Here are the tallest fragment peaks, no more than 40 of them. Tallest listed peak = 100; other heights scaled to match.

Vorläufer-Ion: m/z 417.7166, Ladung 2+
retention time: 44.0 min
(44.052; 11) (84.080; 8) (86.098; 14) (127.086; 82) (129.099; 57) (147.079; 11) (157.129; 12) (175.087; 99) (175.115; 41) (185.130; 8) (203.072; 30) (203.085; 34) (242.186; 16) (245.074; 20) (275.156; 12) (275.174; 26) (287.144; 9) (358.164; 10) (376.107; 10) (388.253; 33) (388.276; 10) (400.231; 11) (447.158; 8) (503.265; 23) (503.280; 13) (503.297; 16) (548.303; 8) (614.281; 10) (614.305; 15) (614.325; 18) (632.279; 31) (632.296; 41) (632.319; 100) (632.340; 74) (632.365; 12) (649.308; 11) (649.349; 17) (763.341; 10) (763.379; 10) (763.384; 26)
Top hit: TTEDLQK, tentative or TTEDIQK, tentative
Leucine and isoleucine cannot be told apart here.
Matched peaks for the leading candidate: 275.174 is y2 | 388.253 is y3 | 503.280 is y4 | 632.319 is y5 | 129.099 is y1-H2O | 614.305 is y5-H2O | 358.164 is internal-EDL | 84.080 is immonium K-NH3 | 86.098 is immonium L/I

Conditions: Recorded for this sample: organism: Lactobacillus reuteri; strain: ATCC 23272; material: cell pellet; time: 60 h growth; medium: MRS broth, anaerobic. The proteins had been digested by trypsin. The peptides were measured on TripleTOF 5600.